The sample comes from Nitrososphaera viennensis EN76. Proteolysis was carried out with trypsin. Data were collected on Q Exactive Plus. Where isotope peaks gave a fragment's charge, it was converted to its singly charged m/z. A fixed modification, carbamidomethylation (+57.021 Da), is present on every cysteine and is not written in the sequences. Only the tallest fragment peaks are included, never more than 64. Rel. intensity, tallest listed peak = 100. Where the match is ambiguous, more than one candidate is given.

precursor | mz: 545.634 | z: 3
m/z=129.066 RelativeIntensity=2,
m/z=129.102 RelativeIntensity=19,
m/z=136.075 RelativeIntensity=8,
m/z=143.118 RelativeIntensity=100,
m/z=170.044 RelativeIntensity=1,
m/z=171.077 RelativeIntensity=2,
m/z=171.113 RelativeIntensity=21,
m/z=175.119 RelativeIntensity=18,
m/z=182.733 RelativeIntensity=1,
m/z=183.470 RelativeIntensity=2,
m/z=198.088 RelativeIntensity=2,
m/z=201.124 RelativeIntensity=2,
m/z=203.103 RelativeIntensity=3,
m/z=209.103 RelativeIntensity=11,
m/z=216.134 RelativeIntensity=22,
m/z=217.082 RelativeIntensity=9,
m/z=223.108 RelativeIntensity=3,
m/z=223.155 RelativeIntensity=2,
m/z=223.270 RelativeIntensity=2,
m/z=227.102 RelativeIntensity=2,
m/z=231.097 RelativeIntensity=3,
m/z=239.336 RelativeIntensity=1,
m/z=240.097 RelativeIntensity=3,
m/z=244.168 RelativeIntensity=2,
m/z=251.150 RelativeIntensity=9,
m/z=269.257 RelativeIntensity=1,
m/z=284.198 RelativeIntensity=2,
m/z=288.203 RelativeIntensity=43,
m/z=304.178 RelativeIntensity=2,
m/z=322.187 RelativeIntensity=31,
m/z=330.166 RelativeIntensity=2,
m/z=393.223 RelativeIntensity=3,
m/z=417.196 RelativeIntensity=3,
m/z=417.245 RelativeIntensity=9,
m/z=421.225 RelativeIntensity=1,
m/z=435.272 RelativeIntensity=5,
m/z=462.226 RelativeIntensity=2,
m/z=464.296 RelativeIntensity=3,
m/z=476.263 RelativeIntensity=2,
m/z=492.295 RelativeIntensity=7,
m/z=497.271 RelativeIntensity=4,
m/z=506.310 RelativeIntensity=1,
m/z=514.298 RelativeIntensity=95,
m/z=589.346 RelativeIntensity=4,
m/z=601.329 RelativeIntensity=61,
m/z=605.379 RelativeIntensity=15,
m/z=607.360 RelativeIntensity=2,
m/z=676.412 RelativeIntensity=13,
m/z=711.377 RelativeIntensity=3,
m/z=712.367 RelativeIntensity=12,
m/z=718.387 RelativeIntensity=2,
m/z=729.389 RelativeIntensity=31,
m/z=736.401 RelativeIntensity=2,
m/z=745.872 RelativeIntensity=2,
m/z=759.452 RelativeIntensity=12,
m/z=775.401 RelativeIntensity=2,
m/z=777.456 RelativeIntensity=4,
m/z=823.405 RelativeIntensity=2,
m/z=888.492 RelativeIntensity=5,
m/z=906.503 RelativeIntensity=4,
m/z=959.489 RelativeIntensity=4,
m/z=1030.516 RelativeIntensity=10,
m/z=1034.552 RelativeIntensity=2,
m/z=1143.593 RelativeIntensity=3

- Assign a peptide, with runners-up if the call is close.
  GIIAHLATEQSPELR
Confidence: 99%

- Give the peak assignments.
  143.12 [a2]; 171.11 [b2]; 175.12 [y1]; 203.10 [int TE-CO]; 209.10 [int AH]; 223.16 [int HL-CO]; 227.10 [int PE]; 231.10 [int TE]; 251.15 [int HL]; 284.20 [b3]; 288.20 [y2]; 322.19 [int IAH]; 393.22 [int AHLA]; 417.25 [y3]; 435.27 [int IIAH]; 464.30 [a5]; 492.30 [b5]; 497.27 [y4-NH3]; 514.30 [y4]; 601.33 [y5]; 605.38 [b6]; 676.41 [b7]; 711.38 [y6-H2O]; 712.37 [y6-NH3]; 729.39 [y6]; 759.45 [b8-H2O]; 777.46 [b8]; 888.49 [b9-H2O]; 906.50 [b9]; 959.49 [y8]; 1030.52 [y9]; 1034.55 [b10]; 1143.59 [y10]

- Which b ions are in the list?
  b2, b3, b5, b6, b7, b8, b9 and b10.